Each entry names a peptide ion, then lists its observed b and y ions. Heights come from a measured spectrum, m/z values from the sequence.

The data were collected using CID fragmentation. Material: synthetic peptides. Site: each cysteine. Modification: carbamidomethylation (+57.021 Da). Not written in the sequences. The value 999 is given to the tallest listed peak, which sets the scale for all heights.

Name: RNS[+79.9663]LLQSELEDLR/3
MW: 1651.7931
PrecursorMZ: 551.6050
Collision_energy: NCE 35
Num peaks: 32
175.119 70 y1
202.119 20 y3 2+
266.640 20 y4 2+
271.151 60 b2
276.121 30 b4 2+
288.203 350 y2
323.182 180 y5 2+
332.663 120 b5 2+
387.703 70 y6 2+
396.692 210 b6 2+
403.230 310 y3
431.219 420 y7 2+
438.150 160 b3
440.208 100 b7 2+
495.249 480 y8 2+
504.729 679 b8 2+
532.273 999 y4
561.271 100 b9 2+
608.333 30 y10 2+
625.792 250 b10 2+
645.357 969 y5
664.318 330 b5
683.306 230 b11 2+
691.832 40 y11 2+
739.848 130 b12 2+
748.853 20 y12 2+
774.399 180 y6
792.376 280 b6
861.431 340 y7
879.408 30 b7
989.490 40 y8
1008.451 110 b8

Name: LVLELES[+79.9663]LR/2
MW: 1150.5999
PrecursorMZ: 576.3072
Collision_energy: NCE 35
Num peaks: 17
175.119 120 y1
213.160 370 b2
288.203 160 y2
292.626 10 y4 2+
326.244 200 b3
413.689 60 y6 2+
455.201 549 y3
470.231 769 y7 2+
519.765 120 y8 2+
568.370 260 b5
584.244 70 y4
697.413 629 b6
826.371 400 y6
864.411 60 b7
939.455 999 y7
977.495 50 b8
1038.523 40 y8

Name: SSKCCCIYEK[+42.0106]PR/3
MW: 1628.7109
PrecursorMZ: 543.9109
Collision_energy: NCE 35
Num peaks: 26
175.119 30 y1
272.172 150 y2
286.164 20 y4 2+
303.166 30 b3
312.117 10 b5 2+
367.695 270 y5 2+
392.133 100 b6 2+
424.237 40 y6 2+
442.277 220 y3
448.675 400 b7 2+
463.197 30 b4
504.253 40 y7 2+
530.206 210 b8 2+
571.320 549 y4
584.268 10 y8 2+
594.728 90 b9 2+
623.228 30 b5
664.283 40 y9 2+
679.781 130 b10 2+
728.307 200 b11 2+
734.383 999 y5
771.847 30 y11 2+
783.258 110 b6
847.467 70 y6
896.342 180 b7
1059.406 20 b8

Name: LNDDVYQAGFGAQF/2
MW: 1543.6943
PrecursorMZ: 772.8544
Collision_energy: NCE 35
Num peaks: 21
294.145 88 y2
343.161 29 b3
365.182 59 y3
422.203 235 y4
458.188 59 b4
557.257 558 b5
569.272 235 y5
626.293 911 y6
697.330 764 y7
720.320 470 b6
825.389 617 y8
848.378 529 b7
919.416 617 b8
976.437 147 b9
988.452 999 y9
1087.521 29 y10
1123.505 382 b10
1180.527 29 b11
1251.564 176 b12
1317.575 59 y12
1379.623 88 b13

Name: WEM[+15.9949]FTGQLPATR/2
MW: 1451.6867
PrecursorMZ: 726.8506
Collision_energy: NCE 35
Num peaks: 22
276.167 30 y2
316.129 60 b2
347.204 20 y3
444.257 999 y4
463.165 80 b3
495.772 20 y9 2+
557.341 280 y5
569.290 150 y10 2+
610.233 80 b4
685.399 100 y6
711.281 130 b5
742.421 370 y7
768.302 40 b6
843.468 190 y8
896.361 100 b7
990.537 320 y9
1009.445 460 b8
1106.498 20 b9
1137.572 180 y10
1177.535 40 b10
1266.615 10 y11
1278.582 20 b11

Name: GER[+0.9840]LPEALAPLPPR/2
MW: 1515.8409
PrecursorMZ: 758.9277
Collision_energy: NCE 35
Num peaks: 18
344.156 120 b3
369.224 270 y3
457.241 190 b4
482.309 10 y4
530.811 30 y10 2+
579.361 360 y5
587.353 20 y11 2+
650.398 320 y6
665.896 70 y12 2+
683.336 20 b6
763.482 10 y7
834.520 40 y8
867.457 160 b8
938.494 220 b9
963.562 20 y9
1060.615 999 y10
1148.631 370 b11
1173.699 120 y11

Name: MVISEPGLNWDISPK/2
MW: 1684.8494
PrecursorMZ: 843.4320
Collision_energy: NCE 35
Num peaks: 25
331.198 50 y3
344.200 30 b3
430.219 10 y7 2+
431.232 20 b4
444.282 20 y4
559.309 30 y5
560.275 120 b5
563.798 50 y10 2+
628.320 10 y11 2+
671.836 20 y12 2+
728.378 130 y13 2+
745.388 20 y6
827.433 30 b8
859.431 50 y7
941.476 10 b9
972.515 20 y8
1029.536 20 y9
1126.589 999 y10
1127.555 420 b10
1242.582 10 b11
1255.632 40 y11
1342.664 110 y12
1355.666 60 b12
1442.698 40 b13
1455.748 20 y13

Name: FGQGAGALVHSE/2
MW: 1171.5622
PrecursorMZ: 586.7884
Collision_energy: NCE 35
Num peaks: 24
205.097 40 b2
235.092 60 y2
328.174 30 y6 2+
333.156 210 b3
356.685 30 y7 2+
372.151 430 y3
390.177 80 b4
392.203 20 y8 2+
420.714 40 y9 2+
461.214 310 b5
469.746 80 b10 2+
471.220 330 y4
484.743 240 y10 2+
513.254 230 y11 2+
518.236 70 b6
655.341 170 y6
702.357 130 b8
712.362 999 y7
783.400 360 y8
801.425 230 b9
840.421 749 y9
938.484 130 b10
968.480 40 y10
1025.501 90 y11

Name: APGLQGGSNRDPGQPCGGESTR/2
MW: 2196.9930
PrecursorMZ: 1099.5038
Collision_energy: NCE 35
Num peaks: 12
363.199 10 y3
863.368 70 y8
938.480 20 b10
986.948 10 y19 2+
1015.459 200 y20 2+
1053.507 909 b11
1063.985 10 y21 2+
1145.500 999 y11
1207.581 10 b13
1260.527 10 y12
1335.640 40 b14
1835.809 10 b19

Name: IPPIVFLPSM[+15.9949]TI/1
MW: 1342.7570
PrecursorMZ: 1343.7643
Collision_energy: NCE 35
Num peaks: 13
520.349 30 b5
564.270 280 y5
667.418 410 b6
677.354 120 y6
780.502 999 b7
824.422 80 y7
877.555 40 b8
923.491 40 y8
964.587 30 b9
1111.622 180 b10
1133.627 100 y10
1212.670 480 b11
1230.680 310 y11

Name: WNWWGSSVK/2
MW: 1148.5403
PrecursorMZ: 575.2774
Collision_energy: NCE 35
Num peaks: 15
239.137 20 y5 2+
246.181 30 y2
301.130 300 b2
333.213 90 y3
420.245 80 y4
425.216 70 y7 2+
477.267 490 y5
487.209 210 b3
663.346 619 y6
673.288 80 b4
730.310 20 b5
817.342 10 b6
849.425 999 y7
963.468 120 y8
1003.442 50 b8